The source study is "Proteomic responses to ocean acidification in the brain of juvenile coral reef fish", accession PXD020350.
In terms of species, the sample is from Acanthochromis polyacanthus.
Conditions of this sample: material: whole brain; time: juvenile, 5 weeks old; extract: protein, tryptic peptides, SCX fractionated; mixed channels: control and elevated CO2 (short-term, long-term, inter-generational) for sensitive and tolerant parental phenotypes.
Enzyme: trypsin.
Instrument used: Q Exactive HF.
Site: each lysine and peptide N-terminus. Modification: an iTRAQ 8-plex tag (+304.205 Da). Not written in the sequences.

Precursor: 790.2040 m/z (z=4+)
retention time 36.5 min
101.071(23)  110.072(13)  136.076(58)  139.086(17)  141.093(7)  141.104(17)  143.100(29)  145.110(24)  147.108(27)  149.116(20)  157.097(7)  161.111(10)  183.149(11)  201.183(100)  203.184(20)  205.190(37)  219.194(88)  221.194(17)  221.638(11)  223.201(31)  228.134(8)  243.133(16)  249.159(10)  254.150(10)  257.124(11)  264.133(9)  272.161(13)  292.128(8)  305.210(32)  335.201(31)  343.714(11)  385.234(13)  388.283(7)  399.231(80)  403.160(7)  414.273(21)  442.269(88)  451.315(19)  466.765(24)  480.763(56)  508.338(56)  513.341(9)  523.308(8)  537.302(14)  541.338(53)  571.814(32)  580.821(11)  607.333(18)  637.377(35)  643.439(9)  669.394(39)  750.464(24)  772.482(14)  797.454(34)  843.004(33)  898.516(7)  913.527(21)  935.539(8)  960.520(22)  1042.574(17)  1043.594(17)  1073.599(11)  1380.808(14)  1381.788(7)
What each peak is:
y1 +K: 451.315
y2 +G: 508.338
y3 +E: 637.377
y4 +L: 750.464
y5 +Y: 913.527
y6 +E: 1042.574
y9²⁺ +PLK: 843.004
b1 +H: 442.269
b1²⁺: 221.638
b2 +V: 541.338
b3 +Q: 669.394
b3²⁺: 335.201
b4 +Q: 797.454
b4²⁺: 399.231
b5 +Y: 960.520
b5²⁺: 480.763
b6 +L: 1073.599
b6²⁺: 537.302
b7²⁺ +S: 580.821
y10-H2O²⁺: 898.516
b7-H2O²⁺: 571.814
b8-H2O²⁺: 607.333
a1: 414.273
a2: 513.341
int. VQ: 228.134
int. LE: 243.133
int. LSA-H2O: 254.150
int. QQ: 257.124
int. QY-CO: 264.133
int. LSA: 272.161
int. QY: 292.128
int. PLK: 643.439
int. EPLK: 772.482
imm Q: 101.071
imm H: 110.072
imm Y: 136.076
tag ion: 305.210
Putative IDs:
#1 HVQQYLSALEPLKEYLEGK - 99%
Mods: only the fixed ones
Chemical formula: C124[13C]21H233N34[15N]3O40
Intensity explained: 62%
Backbone bonds with an ion: 14 of 18
Species: Acanthochromis polyacanthus
Neutral mass: 3156.787 Da
Order not shown by the fragments: A8-E10, P11-K13